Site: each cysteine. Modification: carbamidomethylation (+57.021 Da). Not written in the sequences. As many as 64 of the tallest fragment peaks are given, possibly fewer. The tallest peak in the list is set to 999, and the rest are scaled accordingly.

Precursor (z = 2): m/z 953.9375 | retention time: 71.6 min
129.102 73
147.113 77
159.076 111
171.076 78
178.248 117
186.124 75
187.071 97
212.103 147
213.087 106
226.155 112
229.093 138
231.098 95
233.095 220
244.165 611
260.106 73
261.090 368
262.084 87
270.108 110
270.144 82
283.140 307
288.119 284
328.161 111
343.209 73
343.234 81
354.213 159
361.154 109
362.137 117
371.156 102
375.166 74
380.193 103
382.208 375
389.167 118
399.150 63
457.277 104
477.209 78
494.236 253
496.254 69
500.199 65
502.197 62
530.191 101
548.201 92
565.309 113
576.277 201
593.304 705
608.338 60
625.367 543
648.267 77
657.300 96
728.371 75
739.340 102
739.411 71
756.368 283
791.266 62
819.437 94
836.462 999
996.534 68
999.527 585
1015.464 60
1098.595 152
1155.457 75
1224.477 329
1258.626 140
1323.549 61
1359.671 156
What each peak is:
129.10	y1-H2O
147.11	y1
159.08	TG internal
187.07	GE internal
212.10	PN internal
213.09	ET-H2O internal
226.16	y2-H2O
231.10	ET internal
233.10	a2
244.17	y2
260.11	CV internal
261.09	b2
262.08	TC internal
270.11	ETG-H2O internal
283.14	NPA internal
288.12	ETG internal
343.23	y3
361.15	TCV internal
362.14	b3
375.17	YPN internal
380.19	PNPA internal
382.21	PANV internal
389.17	TGET internal
457.28	y4
494.24	PNPAN internal
530.19	b5-H2O
548.20	b5
593.30	PNPANV internal
608.34	y6-NH3
625.37	y6
739.41	y7
791.27	b7-H2O
819.44	y8-NH3
836.46	y8
999.53	y9
1098.60	y10
1258.63	y11
1359.67	y12
Proposed sequence: METGETCVYPNPANVPK
Reliability: 99%
Backbone bonds with an ion: 13 of 16; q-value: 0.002; From protein: Collagen alpha-1(II) chain (COL2A1, P02458); Species: Homo sapiens; Neutral mass: 1905.860 Da; Residues whose order the peaks leave open: M1-E2, G4-E5, P12-A13

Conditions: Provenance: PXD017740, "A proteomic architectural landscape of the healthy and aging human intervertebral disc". The sample was obtained from Homo sapiens. Conditions of this sample: material: intervertebral disc; extract: 4M guanidine hydrochloride extract, tryptic peptides; fraction: high pH reversed-phase fraction 2. The protein sample was treated with trypsin for digestion. The instrument was Orbitrap Fusion Lumos, and the fragmentation method was HCD.